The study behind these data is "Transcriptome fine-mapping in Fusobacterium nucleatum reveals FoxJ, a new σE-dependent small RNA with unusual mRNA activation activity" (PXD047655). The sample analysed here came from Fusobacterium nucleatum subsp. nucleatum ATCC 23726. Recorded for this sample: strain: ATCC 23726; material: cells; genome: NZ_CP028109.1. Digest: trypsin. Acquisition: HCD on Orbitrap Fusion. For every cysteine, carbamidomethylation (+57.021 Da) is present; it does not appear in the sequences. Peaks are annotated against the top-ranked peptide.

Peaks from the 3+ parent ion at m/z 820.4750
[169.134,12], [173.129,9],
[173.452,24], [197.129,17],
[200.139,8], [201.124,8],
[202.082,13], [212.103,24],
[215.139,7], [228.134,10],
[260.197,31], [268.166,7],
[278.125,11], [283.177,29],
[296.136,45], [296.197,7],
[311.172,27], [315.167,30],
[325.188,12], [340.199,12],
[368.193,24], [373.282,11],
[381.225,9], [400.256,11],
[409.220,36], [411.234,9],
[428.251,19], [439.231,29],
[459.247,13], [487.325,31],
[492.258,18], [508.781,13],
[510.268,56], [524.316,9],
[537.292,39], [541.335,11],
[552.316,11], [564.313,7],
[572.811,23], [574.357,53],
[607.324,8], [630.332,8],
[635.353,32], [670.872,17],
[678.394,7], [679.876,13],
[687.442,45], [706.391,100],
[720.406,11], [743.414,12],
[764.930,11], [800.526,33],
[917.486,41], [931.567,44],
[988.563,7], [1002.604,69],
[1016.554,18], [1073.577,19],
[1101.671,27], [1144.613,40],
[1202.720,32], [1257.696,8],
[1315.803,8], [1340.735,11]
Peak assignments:
- 260.197: y2
- 373.282: y3
- 487.325: y4
- 574.357: y5
- 687.442: y6
- 800.526: y7
- 931.567: y8
- 1002.604: y9
- 1101.671: y10
- 1202.720: y11
- 1315.803: y12
- 296.136: b3
- 409.220: b4
- 510.268: b5
- 607.324: b6
- 706.391: b7
- 917.486: b10
- 459.247: b10^2
- 1016.554: b11
- 508.781: b11^2
- 1073.577: b12
- 537.292: b12^2
- 1144.613: b13
- 572.811: b13^2
- 1257.696: b14
- 679.876: b15^2
- 764.930: b17^2
- 278.125: b3-18
- 492.258: b5-18
- 1340.735: b15-18
- 670.872: b15-18^2
- 720.406: b16-18^2
- 381.225: a4
- 678.394: a7
- 988.563: a11
- 169.134: internal PV-28
- 173.129: internal TV-28
- 197.129: internal PV
- 200.139: internal NI-28
- 201.124: internal TV
- 202.082: internal SN
- 212.103: internal PGG
- 215.139: internal IT
- 228.134: internal NI
- 311.172: internal VPGG
- 315.167: internal LSN
- 368.193: internal PGGVG
- 428.251: internal LLSN
- 439.231: internal SHIT
Peptide matches:
#1 ASHITPVPGGVGALTVAMLLSNILK (confident, 99%)
PTMs: none
Theoretical neutral mass: 2458.3982 Da
Share of listed intensity explained: 86%
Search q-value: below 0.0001
Organism: Fusobacterium nucleatum
Precursor neutral mass: 2458.403 Da
Residues the ladder does not order: A1-H3, P8-G10, L24-K25